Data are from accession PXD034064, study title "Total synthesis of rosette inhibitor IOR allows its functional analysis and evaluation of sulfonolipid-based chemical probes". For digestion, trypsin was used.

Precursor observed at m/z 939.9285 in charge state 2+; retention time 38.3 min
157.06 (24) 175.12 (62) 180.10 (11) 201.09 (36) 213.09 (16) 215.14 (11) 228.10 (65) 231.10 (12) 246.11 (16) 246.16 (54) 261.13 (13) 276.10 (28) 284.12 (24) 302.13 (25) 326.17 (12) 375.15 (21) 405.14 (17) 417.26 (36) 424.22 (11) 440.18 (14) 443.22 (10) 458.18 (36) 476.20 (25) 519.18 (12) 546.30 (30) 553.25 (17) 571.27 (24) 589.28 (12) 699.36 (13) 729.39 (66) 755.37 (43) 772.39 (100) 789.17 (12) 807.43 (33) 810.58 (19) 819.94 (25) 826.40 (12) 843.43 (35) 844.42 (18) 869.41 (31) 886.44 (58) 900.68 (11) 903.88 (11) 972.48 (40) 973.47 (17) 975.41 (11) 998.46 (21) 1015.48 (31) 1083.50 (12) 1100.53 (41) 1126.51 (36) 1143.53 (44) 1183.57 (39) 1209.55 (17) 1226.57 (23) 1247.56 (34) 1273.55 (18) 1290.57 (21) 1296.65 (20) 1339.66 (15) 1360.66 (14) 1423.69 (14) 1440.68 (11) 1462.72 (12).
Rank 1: SSAETLM(+15.99)QENPEEK(+43.01)AR
Estimated confidence: 0.90
Lower-ranked matches: none in contention
Modifications: oxidation on M7 and carbamylation on K14
Cleavages seen: 11 of 15
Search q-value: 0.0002
Order not shown by the fragments: S1-A3, M7-Q8, P11-E12
Peaks accounted for:
b2-H2O: 157.06
y1: 175.12
internal AE: 201.09
internal ET-H2O: 213.09
internal TL: 215.14
b3-H2O: 228.10
internal ET: 231.10
b3: 246.11
y2: 246.16
internal LM(+15.99): 261.13
internal M(+15.99)Q: 276.10
internal AET-H2O: 284.12
internal AET: 302.13
b4: 375.15
internal M(+15.99)QE: 405.14
y3: 417.26
b5-H2O: 458.18
b5: 476.20
internal M(+15.99)QEN: 519.18
y4: 546.30
b6-H2O: 571.27
b6: 589.28
y6-NH3: 755.37
y6: 772.39
y7-NH3: 869.41
y7: 886.44
b9-H2O: 975.41
y8-NH3: 998.46
y8: 1015.48
y9-NH3: 1126.51
y10-CH4SO: 1226.57
y10-NH3: 1273.55
y10: 1290.57
y11-CH4SO: 1339.66